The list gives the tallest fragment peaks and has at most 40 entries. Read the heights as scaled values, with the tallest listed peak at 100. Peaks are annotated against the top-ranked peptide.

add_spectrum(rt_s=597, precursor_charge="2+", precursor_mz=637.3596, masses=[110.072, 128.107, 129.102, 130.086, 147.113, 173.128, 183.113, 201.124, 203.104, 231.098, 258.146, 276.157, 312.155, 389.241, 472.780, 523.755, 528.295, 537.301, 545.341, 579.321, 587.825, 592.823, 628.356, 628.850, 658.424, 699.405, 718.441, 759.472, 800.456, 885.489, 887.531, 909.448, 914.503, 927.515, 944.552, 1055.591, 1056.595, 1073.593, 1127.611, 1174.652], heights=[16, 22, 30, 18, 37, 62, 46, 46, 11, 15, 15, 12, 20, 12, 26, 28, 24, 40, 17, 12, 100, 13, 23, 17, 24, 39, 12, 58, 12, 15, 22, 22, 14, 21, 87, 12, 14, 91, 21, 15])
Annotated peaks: y1 +K = 147.113 | y2 +E = 276.157 | y3 +L = 389.241 | y4 +R = 545.341 | y5 +I = 658.424 | y6 +T = 759.472 | y7 +Q = 887.531 | y8 +G = 944.552 | y8++ = 472.780 | y9 +E = 1073.593 | y9++ = 537.301 | y10 +T = 1174.652 | y10++ = 587.825 | b2 +VT = 201.124 | b10 = 1127.611 | y1-H2O = 129.102 | y1-NH3 = 130.086 | y2-H2O = 258.146 | y9-H2O = 1055.591 | y9-H2O++ = 528.295 | b2-H2O = 183.113 | b3-H2O = 312.155 | a2 = 173.128 | precursor-H2O++ = 628.356 | precursor-NH3++ = 628.850 | int(TE-CO) = 203.104 | int(TE) = 231.098 | y9-H2O isotope = 1056.595
Proposed peptides:
- VTEGQTIRLEK (toss-up, 50%)
- VTEGQTLRLEK (toss-up, 50%)
I/L variants: identical fragment masses.
Measured neutral mass: 1272.705 Da

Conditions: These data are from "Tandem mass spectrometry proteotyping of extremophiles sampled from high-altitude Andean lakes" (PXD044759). Protease: trypsin. Measurements were performed with Q Exactive HF as the instrument.